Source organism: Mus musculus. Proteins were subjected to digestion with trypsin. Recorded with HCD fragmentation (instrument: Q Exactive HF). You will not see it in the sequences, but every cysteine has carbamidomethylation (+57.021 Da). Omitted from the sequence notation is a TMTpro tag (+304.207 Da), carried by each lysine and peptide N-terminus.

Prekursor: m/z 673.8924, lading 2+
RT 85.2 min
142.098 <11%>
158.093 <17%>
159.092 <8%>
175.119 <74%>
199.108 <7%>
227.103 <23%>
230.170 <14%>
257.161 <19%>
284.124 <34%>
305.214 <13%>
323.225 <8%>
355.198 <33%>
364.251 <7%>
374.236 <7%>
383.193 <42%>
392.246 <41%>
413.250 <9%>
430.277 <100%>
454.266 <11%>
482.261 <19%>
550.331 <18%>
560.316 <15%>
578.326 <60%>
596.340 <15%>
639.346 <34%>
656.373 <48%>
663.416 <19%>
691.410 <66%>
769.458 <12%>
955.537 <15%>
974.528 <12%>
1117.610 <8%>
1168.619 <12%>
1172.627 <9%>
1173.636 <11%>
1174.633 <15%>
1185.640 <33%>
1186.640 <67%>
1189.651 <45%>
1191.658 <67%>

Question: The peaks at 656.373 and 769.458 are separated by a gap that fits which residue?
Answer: The match is leucine or isoleucine (L/I): gap 113.085, residue mass 113.084.

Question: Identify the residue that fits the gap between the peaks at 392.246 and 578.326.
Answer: Delta = 186.080; match: tryptophan (W) (residue mass 186.079).

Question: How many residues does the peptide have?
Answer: A total of 9 residues.

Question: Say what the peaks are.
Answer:
y1 +R	175.119
y4 +GVV	430.277
y6 +PE	656.373
y7 +I	769.458
y8 +W	955.537
b1 +S	392.246
b2 +W	578.326
b3 +I	691.410
b6 +PEG	974.528
y1-NH3	158.093
y2-NH3	257.161
y4-NH3	413.250
y6-NH3	639.346
b2-H2O	560.316
a1	364.251
a2	550.331
a3	663.416
int(PE-CO)	199.108
int(PE)	227.103
int(PEG)	284.124
int(PEGV)	383.193
int(PEGVV)	482.261
imm(W)	159.092
cleaved tag	305.214

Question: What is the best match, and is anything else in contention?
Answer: SWIPEGVVR
Estimated confidence: 0.99

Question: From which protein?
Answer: Ras-related protein Rab-27A (Rab27a, Q9ERI2), residues 192 to 200.

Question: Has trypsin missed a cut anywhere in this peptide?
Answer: There are none.

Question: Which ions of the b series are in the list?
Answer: b1, b2, b3 and b6.

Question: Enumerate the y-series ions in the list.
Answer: y1, y4, y6, y7 and y8.